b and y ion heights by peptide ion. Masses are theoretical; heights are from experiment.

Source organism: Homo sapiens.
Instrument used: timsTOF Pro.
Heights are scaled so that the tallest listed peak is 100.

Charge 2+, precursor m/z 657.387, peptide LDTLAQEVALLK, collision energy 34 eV
	229.12 : 92 [b2+]
	443.25 : 100 [b4+]
	543.39 : 46 [y5+]
	672.43 : 77 [y6+]
	800.49 : 71 [y7+]
	870.46 : 83 [b8+]
	871.52 : 89 [y8+]
	984.61 : 58 [y9+]
	1085.66 : 36 [y10+]
	1200.68 : 78 [y11+]

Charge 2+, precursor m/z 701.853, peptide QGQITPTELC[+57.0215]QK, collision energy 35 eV
	314.15 : 7 [b3+]
	427.23 : 83 [b4+]
	435.20 : 73 [y3+]
	528.28 : 53 [b5+]
	548.29 : 86 [y4+]
	677.33 : 37 [y5+]
	778.38 : 22 [y6+]
	875.43 : 41 [y7+]
	976.48 : 76 [y8+]
	1089.56 : 100 [y9+]
	1217.62 : 9 [y10+]

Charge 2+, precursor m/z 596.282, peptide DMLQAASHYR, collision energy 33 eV
	338.18 : 100 [y2+]
	475.24 : 36 [y3+]
	562.27 : 31 [y4+]
	633.31 : 12 [y5+]
	704.35 : 55 [y6+]
	832.41 : 26 [y7+]
	945.49 : 16 [y8+]

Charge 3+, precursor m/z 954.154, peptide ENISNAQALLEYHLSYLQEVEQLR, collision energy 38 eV
	357.18 : 76 [b3+]
	416.26 : 68 [y3+]
	451.24 : 96 [y7++]
	507.78 : 41 [y8++]
	545.30 : 52 [y4+]
	828.38 : 52 [b8+]
	839.43 : 67 [y13++]
	901.47 : 20 [y7+]
	903.95 : 69 [y14++]
	960.50 : 100 [y15++]
	1044.52 : 67 [b18++]
	1054.55 : 43 [b10+]
	1109.04 : 61 [b19++]
	1116.59 : 92 [y18++]
	1152.11 : 16 [y19++]
	1252.64 : 67 [y21++]
	1377.74 : 78 [y11+]

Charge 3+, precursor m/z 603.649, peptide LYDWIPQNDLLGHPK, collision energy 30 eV
	277.15 : 34 [b2+]
	390.22 : 43 [y7++]
	392.18 : 56 [b3+]
	438.25 : 29 [y4+]
	551.33 : 24 [y5+]
	559.80 : 100 [y10++]
	578.26 : 39 [b4+]
	616.34 : 50 [y11++]
	664.41 : 71 [y6+]
	691.34 : 44 [b5+]
	779.44 : 33 [y7+]
	788.40 : 9 [b6+]
	848.43 : 42 [y14++]
	893.48 : 39 [y8+]
	1021.54 : 20 [y9+]
	1118.60 : 46 [y10+]
	1231.68 : 15 [y11+]

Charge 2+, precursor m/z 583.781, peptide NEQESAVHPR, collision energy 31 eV
	272.17 : 19 [y2+]
	372.15 : 37 [b3+]
	409.23 : 14 [y3+]
	501.19 : 17 [b4+]
	508.30 : 19 [y4+]
	579.34 : 85 [y5+]
	588.23 : 13 [b5+]
	659.26 : 19 [b6+]
	666.37 : 100 [y6+]
	758.33 : 17 [b7+]
	795.41 : 25 [y7+]
	895.39 : 16 [b8+]
	923.47 : 21 [y8+]

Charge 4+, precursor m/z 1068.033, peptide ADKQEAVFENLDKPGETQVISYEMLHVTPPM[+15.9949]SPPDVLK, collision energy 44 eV
	359.27 : 31 [y3+]
	443.22 : 6 [b4+]
	572.27 : 59 [b5+]
	643.30 : 6 [b6+]
	668.40 : 43 [y6+]
	742.37 : 68 [b7+]
	744.87 : 84 [b13++]
	839.44 : 14 [y15++]
	889.44 : 31 [b8+]
	1050.52 : 58 [b19++]
	1085.55 : 41 [y19++]
	1096.57 : 38 [y10+]
	1150.57 : 79 [b21++]
	1197.62 : 100 [y11+]
	1249.64 : 61 [y22++]
	1296.63 : 69 [b23++]
	1342.67 : 16 [y24++]
	1360.64 : 32 [b12+]
	1391.20 : 59 [y25++]
	1488.73 : 28 [b13+]

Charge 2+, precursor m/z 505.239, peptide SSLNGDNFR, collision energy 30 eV
	436.23 : 30 [y3+]
	551.26 : 37 [y4+]
	608.28 : 29 [y5+]
	722.32 : 100 [y6+]
	835.41 : 41 [y7+]

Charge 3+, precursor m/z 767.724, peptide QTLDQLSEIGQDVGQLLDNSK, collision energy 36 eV
	234.14 : 63 [y2+]
	343.20 : 57 [b3+]
	348.19 : 70 [y3+]
	458.22 : 57 [b4+]
	463.21 : 36 [y4+]
	576.30 : 86 [y5+]
	586.28 : 40 [b5+]
	637.32 : 100 [y12++]
	689.38 : 72 [y6+]
	699.37 : 58 [b6+]
	786.40 : 58 [b7+]
	817.44 : 72 [y7+]
	858.44 : 38 [y16++]
	874.46 : 57 [y8+]
	915.44 : 40 [b8+]
	973.53 : 35 [y9+]
	1028.53 : 36 [b9+]
	1085.55 : 37 [b10+]
	1088.56 : 41 [y10+]
	1273.64 : 56 [y12+]
	1328.63 : 38 [b12+]

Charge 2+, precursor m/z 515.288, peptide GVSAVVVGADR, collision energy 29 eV
	315.17 : 21 [b4+]
	361.18 : 43 [y3+]
	414.23 : 10 [b5+]
	418.20 : 36 [y4+]
	513.30 : 50 [b6+]
	517.27 : 33 [y5+]
	616.34 : 90 [y6+]
	715.41 : 100 [y7+]
	786.45 : 38 [y8+]
	855.46 : 37 [b10+]
	873.48 : 27 [y9+]

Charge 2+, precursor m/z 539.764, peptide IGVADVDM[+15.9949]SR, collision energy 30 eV
	270.18 : 81 [b3+]
	409.19 : 45 [y3+]
	524.21 : 89 [y4+]
	623.28 : 64 [y5+]
	738.31 : 62 [y6+]
	809.35 : 74 [y7+]
	908.41 : 87 [y8+]
	965.44 : 100 [y9+]